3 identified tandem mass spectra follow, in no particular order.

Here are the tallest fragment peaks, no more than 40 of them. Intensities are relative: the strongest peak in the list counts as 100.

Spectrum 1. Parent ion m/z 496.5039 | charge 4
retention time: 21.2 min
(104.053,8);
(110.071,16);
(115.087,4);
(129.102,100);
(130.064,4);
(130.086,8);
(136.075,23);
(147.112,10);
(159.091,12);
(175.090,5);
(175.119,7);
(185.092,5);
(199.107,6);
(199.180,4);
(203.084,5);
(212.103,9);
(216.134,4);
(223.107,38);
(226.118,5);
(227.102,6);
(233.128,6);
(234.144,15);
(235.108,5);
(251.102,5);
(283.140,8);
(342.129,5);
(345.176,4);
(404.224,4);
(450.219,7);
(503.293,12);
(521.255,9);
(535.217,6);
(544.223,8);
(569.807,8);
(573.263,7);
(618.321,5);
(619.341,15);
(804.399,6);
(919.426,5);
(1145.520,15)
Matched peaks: 147.112 y1 | 503.293 y4 | 618.321 y5 | 804.399 y6 | 919.426 y7 | 1145.520 y9 | 573.263 y9++ | 129.102 y1-H2O | 130.086 y1-NH3 | 159.091 imm(W)
Peptide call: IKDPNAAKPEDWDERAK (confidence 0.90)
PTMs: none; Formula: C86H135N25O29; Calculated mass: 1981.9858 Da; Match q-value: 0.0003; Residues the ladder does not order: I1-K8, P9-E10, E14-A16

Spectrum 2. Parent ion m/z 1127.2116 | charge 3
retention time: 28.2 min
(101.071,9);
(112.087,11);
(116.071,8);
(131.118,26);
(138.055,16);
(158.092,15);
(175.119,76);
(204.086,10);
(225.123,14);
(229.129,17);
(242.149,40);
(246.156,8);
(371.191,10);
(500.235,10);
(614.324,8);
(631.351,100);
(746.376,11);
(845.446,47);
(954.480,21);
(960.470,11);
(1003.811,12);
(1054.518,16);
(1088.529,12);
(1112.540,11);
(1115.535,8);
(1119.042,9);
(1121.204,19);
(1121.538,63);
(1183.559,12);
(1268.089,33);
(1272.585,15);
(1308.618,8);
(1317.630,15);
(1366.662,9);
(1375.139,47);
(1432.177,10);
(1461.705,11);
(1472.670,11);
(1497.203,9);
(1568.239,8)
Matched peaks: 175.119 y1 | 246.156 y2 | 631.351 y6 | 746.376 y7 | 845.446 y8 | 960.470 y9 | 1088.529 y10 | 954.480 y17++ | 1054.518 y19++ | 1119.042 y20++ | 1183.559 y21++ | 1003.811 y26+++ | 242.149 b2 | 371.191 b3 | 500.235 b4 | 1272.585 b10 | 1472.670 b12 | 1268.089 b21++ | 1317.630 b22++ | 1375.139 b23++ | 158.092 y1-NH3 | 229.129 y2-NH3 | 614.324 y6-NH3 | 1461.705 y13-NH3 | 1366.662 y24-NH3++ | 225.123 b2-NH3 | 1308.618 b22-H2O++ | 1121.204 parent-H2O+++ | 1121.538 parent-NH3+++ | 101.071 imm(Q) | 112.087 imm(R-NH3)
Peptide call: LQEEMVQREEAESTLQSFRQDVDNASLAR (confidence 0.99)
PTMs: none; Formula: C139H227N43O53S; Calculated mass: 3378.6110 Da; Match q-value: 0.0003; Residues the ladder does not order: L1-Q2, M5-R8, A11-E12, S13-R19, N24-L27

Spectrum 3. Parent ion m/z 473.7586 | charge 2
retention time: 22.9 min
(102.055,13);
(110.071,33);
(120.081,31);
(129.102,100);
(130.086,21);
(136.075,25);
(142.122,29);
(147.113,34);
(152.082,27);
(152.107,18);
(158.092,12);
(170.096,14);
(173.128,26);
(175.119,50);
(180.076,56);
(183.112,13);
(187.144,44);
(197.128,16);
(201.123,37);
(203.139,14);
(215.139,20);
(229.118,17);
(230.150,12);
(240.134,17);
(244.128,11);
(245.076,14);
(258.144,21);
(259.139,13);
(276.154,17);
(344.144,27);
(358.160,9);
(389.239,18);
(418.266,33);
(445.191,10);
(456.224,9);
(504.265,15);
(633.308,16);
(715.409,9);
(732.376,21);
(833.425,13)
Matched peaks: 147.113 y1 | 276.154 y2 | 389.239 y3 | 504.265 y4 | 633.308 y5 | 732.376 y6 | 833.425 y7 | 215.139 b2 | 129.102 y1-H2O | 130.086 y1-NH3 | 258.144 y2-H2O | 197.128 b2-H2O | 187.144 a2 | 344.144 internal VED | 358.160 internal EDL | 445.191 internal TVED | 102.055 imm(E)
Peptide call: LTVEDLEK (confidence 0.99)
PTMs: none; Formula: C41H71N9O16; Calculated mass: 945.5019 Da; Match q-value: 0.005; From protein: Microtubule-associated protein RP/EB family member 1 (MAPRE1, A0A3Q2KTH0); Residues the ladder does not order: none

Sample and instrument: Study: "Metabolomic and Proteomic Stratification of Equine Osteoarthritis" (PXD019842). The specimen is from Equus caballus. Synovial fluid from horses with varying osteoarthritis severity was analysed by label-free proteomics, both native and after ProteoMiner depletion. The study aims to find protein markers that stratify osteoarthritis severity. Enzyme: trypsin. Spectrometer: Q Exactive.